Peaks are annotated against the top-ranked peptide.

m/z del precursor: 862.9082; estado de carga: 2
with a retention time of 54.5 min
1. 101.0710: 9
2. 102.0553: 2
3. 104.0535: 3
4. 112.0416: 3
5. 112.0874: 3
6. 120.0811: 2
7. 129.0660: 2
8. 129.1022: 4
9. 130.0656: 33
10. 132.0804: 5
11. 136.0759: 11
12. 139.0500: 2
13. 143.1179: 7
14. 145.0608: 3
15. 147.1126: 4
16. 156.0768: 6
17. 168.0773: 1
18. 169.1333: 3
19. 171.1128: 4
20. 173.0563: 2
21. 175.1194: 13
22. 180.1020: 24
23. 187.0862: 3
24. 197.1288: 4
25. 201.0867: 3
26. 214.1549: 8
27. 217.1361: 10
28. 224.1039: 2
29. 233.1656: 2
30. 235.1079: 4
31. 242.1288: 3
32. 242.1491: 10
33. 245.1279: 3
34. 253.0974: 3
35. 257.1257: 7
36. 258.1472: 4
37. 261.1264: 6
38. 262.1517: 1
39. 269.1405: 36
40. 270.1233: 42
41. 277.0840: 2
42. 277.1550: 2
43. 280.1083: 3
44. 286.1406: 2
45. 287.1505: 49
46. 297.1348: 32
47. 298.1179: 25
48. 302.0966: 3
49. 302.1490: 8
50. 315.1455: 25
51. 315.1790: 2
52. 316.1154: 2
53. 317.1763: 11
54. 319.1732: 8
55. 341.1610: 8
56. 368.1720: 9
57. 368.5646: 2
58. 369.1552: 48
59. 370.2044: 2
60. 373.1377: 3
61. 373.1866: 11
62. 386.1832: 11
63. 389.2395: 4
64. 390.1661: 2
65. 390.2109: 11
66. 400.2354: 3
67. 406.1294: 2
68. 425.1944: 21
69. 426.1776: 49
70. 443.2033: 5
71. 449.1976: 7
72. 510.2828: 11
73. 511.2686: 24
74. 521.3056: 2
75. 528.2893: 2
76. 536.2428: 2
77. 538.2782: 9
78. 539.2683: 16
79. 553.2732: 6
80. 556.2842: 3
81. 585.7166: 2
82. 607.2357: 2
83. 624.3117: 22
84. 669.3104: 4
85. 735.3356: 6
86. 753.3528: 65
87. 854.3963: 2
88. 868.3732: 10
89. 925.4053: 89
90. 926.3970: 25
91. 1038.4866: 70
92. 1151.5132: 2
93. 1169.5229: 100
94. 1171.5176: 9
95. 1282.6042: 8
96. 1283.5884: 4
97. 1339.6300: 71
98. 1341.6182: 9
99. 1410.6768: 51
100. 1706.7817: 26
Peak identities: 175.1194 y1 +R, 262.1517 y2 +S, 319.1732 y3 +G, 390.2109 y4 +A, 553.2732 y5 +Y, 624.3117 y6 +A, 753.3528 y7 +E, 868.3732 y8 +D, 925.4053 y9 +G, 1038.4866 y10 +I, 1169.5229 y11 +M, 1282.6042 y12 +I, 1339.6300 y13 +G, 1410.6768 y14 +A, 315.1455 b2 +QW, 386.1832 b3 +A, 443.2033 b4 +G, 556.2842 b5 +I, 245.1279 y2-NH3, 302.1490 y3-NH3, 373.1866 y4-NH3, 536.2428 y5-NH3, 735.3356 y7-H2O, 1151.5132 y11-H2O, 297.1348 b2-H2O, 298.1179 b2-NH3, 368.1720 b3-H2O, 369.1552 b3-NH3, 425.1944 b4-H2O, 426.1776 b4-NH3, 538.2782 b5-H2O, 539.2683 b5-NH3, 669.3104 b6-H2O, 101.0710 a1, 287.1505 a2, 854.3963 parent-NH3^2, 129.0660 int. AG, 143.1179 int. GI-CO, 145.0608 int. GS, 171.1128 int. GI, 173.0563 int. GD, 201.0867 int. EA, 235.1079 int. AY, 242.1491 int. AGI, 286.1406 int. IGD, 302.0966 int. GDE, 316.1154 int. DEA, 373.1377 int. GDEA, 102.0553 imm(E), 104.0535 imm(M), 112.0874 imm(R-NH3), 136.0759 imm(Y)
Candidates, best first: {"QWAGIMIGDEAYAGSR": 0.99}
Modified residues: none
Chemical formula: C75H113N21O24S
Calculated monoisotopic mass: 1723.7988 Da
Error: +1.8 ppm
Backbone bonds with an ion: 14 of 15
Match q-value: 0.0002

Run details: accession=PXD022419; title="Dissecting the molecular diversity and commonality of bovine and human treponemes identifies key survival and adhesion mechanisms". Experimental condition: organism: Treponema pedis; material: cell pellet. Peptides were produced with trypsin as the protease. These spectra were measured on Q Exactive.